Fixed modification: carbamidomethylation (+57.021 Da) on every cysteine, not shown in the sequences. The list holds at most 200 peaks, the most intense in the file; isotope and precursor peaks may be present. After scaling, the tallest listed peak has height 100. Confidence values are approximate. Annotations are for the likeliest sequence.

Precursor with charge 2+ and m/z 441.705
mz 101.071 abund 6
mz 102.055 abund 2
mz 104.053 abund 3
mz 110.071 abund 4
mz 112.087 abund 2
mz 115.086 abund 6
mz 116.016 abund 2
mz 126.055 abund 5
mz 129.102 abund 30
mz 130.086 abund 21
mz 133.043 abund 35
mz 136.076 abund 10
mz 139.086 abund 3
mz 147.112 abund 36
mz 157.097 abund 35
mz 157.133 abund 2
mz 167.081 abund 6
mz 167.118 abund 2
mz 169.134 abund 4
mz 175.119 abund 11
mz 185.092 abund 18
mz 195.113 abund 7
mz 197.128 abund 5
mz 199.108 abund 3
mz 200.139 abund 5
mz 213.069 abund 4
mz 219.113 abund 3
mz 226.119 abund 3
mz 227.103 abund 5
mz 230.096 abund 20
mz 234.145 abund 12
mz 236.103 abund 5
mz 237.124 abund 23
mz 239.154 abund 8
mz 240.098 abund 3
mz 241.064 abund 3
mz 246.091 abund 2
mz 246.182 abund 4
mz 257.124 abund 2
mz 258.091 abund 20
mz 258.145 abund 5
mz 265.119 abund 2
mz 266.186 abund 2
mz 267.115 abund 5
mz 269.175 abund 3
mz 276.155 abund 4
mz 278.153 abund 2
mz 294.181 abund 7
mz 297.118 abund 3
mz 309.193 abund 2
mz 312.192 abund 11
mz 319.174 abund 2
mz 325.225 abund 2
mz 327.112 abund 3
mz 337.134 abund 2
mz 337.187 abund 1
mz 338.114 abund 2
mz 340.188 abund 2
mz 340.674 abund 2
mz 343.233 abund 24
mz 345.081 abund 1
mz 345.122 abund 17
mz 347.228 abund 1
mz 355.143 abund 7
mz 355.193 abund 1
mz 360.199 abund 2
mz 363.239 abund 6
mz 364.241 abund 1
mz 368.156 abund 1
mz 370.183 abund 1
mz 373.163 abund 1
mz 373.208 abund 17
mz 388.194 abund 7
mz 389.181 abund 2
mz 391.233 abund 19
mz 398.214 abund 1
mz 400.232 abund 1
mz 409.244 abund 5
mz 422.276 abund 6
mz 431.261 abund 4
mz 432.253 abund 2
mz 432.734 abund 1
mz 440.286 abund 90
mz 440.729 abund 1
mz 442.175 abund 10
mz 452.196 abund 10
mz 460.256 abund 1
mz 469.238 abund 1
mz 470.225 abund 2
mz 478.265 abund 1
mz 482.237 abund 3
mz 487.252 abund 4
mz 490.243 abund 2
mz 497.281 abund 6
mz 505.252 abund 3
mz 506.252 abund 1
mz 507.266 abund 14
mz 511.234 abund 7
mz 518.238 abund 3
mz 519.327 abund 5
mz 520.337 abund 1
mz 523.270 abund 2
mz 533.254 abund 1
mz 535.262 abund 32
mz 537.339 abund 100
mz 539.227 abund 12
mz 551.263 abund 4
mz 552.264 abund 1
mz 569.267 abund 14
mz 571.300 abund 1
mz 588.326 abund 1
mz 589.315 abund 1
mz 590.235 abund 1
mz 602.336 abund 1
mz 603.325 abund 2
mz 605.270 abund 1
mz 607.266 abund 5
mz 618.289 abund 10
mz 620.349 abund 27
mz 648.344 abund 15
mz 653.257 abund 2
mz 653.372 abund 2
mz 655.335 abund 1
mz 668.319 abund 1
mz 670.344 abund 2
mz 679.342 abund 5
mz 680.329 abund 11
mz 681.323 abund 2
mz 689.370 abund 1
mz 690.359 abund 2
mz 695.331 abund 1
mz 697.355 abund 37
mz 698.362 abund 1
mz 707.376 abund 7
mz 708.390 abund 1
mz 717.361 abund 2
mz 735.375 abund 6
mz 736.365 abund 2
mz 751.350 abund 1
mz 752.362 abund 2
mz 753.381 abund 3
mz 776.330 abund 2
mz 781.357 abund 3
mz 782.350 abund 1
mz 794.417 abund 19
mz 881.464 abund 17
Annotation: 147.112 is y1; 276.155 is y2; 373.208 is y3; 487.252 is y4; 618.289 is y5; 781.357 is y6; 265.119 is b2; 129.102 is y1-H2O; 130.086 is y1-NH3; 258.145 is y2-H2O; 469.238 is y4-H2O; 470.225 is y4-NH3; 237.124 is a2; 102.055 is imm(E); 104.053 is imm(M); 136.076 is imm(Y)
Putative peptide: TYMNPEK
Confidence: secure
Modifications: none
Monoisotopic mass: 881.3953 Da
Share of listed intensity explained: 16%
Cleavages seen: 6 of 6
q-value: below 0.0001
Order not shown by the fragments: none
Looks chimeric with: SPCPPPVK (2+), giving 185.092 is b2; 246.182 is y2; 343.233 is y3; 345.122 is b3; 440.286 is y4; 442.175 is b4; 537.339 is y5; 539.227 is b5

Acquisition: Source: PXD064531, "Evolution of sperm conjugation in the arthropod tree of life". The peptides result from digestion with trypsin. Acquisition was done on Orbitrap Fusion Lumos.